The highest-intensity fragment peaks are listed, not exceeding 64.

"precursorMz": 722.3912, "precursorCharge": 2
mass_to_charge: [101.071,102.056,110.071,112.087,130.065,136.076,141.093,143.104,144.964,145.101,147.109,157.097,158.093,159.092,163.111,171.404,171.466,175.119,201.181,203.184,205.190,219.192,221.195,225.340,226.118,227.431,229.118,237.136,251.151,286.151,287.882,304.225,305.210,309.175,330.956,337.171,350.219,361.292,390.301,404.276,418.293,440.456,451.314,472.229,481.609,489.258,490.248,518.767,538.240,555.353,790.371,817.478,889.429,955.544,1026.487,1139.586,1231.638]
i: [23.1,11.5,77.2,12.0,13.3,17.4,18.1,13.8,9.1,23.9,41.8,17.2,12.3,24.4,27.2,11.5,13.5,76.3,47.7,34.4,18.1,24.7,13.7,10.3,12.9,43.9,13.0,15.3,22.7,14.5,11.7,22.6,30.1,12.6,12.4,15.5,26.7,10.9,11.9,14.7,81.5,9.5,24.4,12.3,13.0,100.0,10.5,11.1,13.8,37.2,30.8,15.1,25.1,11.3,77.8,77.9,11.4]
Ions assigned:
| m/z | ion |
|---|---|
| 101.071 | Imm-Q |
| 110.071 | Imm-H |
| 112.087 | Imm-R-NH3 |
| 158.093 | y1-NH3 |
| 159.092 | Imm-W |
| 175.119 | y1 |
| 237.136 | internal-HV |
| 286.151 | y2-NH3 |
| 305.210 | intact tag |
| 390.301 | a1 |
| 418.293 | b1 |
| 472.229 | y3-NH3 |
| 489.258 | y3 |
| 538.240 | internal-HVWD |
| 555.353 | b2 |
| 790.371 | y5 |
| 889.429 | y6 |
| 955.544 | b5 |
| 1026.487 | y7 |
Match: (itraq8)-LHVWDWQR, 98%
Modified residues: an iTRAQ 8-plex tag on the N-terminus
Elemental formula: C61[13C]7H98N19[15N]O15
Calculated monoisotopic mass: 1442.7726 Da
Error: -3.3 ppm
Share of listed intensity explained: 47%
Neutral mass: 1442.768 Da
Residues whose order the peaks leave open: W4-D5, W6-Q7

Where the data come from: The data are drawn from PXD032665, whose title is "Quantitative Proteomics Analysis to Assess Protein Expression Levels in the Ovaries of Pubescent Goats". The sample under study is from Capra hircus. Conditions of this sample: strain: Anhui white goat; material: ovary; itraq mix: prepubertal and pubertal ovaries. The proteins underwent trypsin digestion. The data come from Q Exactive HF.